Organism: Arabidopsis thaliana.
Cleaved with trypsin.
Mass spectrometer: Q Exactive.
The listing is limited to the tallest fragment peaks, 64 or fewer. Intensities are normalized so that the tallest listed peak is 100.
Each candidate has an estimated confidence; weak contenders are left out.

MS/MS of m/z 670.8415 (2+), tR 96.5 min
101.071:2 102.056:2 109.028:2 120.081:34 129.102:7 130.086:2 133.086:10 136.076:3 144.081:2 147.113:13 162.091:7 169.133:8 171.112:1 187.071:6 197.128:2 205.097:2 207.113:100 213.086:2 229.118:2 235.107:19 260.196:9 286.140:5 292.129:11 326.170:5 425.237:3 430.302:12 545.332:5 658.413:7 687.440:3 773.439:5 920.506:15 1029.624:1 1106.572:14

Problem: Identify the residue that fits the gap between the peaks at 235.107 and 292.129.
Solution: The match is glycine (G): gap 57.022, residue mass 57.021.

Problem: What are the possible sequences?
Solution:
- SFGEFDLDGLLK [99%]

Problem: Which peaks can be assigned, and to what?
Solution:
- 147.113: y1 +K
- 260.196: y2 +L
- 430.302: y4 +GL
- 545.332: y5 +D
- 658.413: y6 +L
- 773.439: y7 +D
- 920.506: y8 +F
- 1106.572: y10 +GE
- 235.107: b2 +SF
- 292.129: b3 +G
- 129.102: y1-H2O
- 130.086: y1-NH3
- 207.113: a2
- 171.112: internal GL
- 187.071: internal GE
- 205.097: internal FG
- 229.118: internal DL
- 286.140: internal LDG
- 102.056: immonium E
- 120.081: immonium F

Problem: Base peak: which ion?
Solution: The signal at m/z 207.113 corresponds to a2, namely the first 2 residues (SF), charge 1+, minus CO.

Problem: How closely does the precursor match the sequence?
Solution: Computed m/z 670.8403, giving +1.8 ppm error.

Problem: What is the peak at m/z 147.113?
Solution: You are looking at y1 at m/z 147.113, which corresponds to the last residue (K), charge 1+.

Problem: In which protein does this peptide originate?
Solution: Probable inactive receptor kinase At3g02880 (At3g02880, Q9M8T0), residues 334 to 345 (other genes whose proteins hold it: 2).